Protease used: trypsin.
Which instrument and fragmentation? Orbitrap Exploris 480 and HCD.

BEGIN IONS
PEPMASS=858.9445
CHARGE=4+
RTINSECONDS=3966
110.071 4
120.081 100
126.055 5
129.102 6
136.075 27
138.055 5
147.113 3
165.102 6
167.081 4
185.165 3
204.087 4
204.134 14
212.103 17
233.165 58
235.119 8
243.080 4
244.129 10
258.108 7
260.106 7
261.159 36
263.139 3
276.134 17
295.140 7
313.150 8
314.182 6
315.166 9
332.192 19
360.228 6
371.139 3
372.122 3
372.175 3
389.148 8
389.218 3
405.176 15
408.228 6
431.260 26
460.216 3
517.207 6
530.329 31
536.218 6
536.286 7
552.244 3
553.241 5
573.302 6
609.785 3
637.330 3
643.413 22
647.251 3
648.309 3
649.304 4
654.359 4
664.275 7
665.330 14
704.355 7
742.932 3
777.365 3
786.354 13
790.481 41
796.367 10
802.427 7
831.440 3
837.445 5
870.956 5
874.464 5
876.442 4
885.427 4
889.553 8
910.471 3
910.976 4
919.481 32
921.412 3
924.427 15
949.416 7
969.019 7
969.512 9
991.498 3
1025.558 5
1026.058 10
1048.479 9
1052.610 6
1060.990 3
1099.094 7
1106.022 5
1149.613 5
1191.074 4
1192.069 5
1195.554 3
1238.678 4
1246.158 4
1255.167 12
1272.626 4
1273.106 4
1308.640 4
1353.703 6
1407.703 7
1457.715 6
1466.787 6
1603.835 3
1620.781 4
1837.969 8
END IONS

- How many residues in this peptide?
  29 residues.

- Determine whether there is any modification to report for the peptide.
  Negative.

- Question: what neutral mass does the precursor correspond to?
  Neutral mass: 3431.749 Da; formula: (m/z − 1.00728) × 4.

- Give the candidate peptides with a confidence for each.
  {"FLFQEMQPNTFLVPHHLDADYVFLVVQGK": "confident"}

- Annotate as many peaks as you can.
  Imm-H (110.071) | Imm-F (120.081) | y1-H2O (129.102) | Imm-Y (136.075) | y1 (147.113) | y2 (204.134) | internal PN (212.103) | a2 (233.165) | internal PH (235.119) | internal QE (258.108) | internal MQ (260.106) | b2 (261.159) | internal YV (263.139) | internal FQ (276.134) | internal PNT-H2O (295.140) | internal PNT (313.150) | y3-H2O (314.182) | y3-NH3 (315.166) | y3 (332.192) | internal FLV (360.228) | internal QEM-H2O (371.139) | internal PHH (372.175) | internal QEM (389.148) | internal LFQ (389.218) | internal FQE (405.176) | b3 (408.228) | y4 (431.260) | internal PNTF (460.216) | internal QEMQ (517.207) | y5 (530.329) | internal FQEM (536.218) | b4 (536.286) | internal PNTFL (573.302) | a5 (637.330) | y6 (643.413) | b5 (665.330) | y7 (790.481) | b6 (796.367) | y14++ (802.427) | y15++ (870.956) | y8 (889.553) | y16-H2O++ (910.471) | y16-NH3++ (910.976) | y16++ (919.481) | b7 (924.427) | y17++ (969.019) | y18++ (1025.558) | y18++ isotope (1026.058) | y9 (1052.610) | y19++ (1099.094) | y20++ (1149.613) | b20++ (1191.074) | y11 (1238.678) | y22-H2O++ (1246.158) | y22++ (1255.167) | y12 (1353.703) | y13 (1466.787) | y14 (1603.835) | y16 (1837.969)

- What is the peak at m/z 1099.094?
  It is y19++ at m/z 1099.094: the last 19 residues (FLVPHHLDADYVFLVVQGK), charge 2+.

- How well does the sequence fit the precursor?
  Calculated m/z: 858.9417; error: +3.3 ppm.

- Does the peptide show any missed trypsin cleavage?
  It has none.

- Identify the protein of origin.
  Cupin type-1 domain-containing protein (HID58_002836, A0ABQ8ENE9, Brassica napus), residues 99 to 127.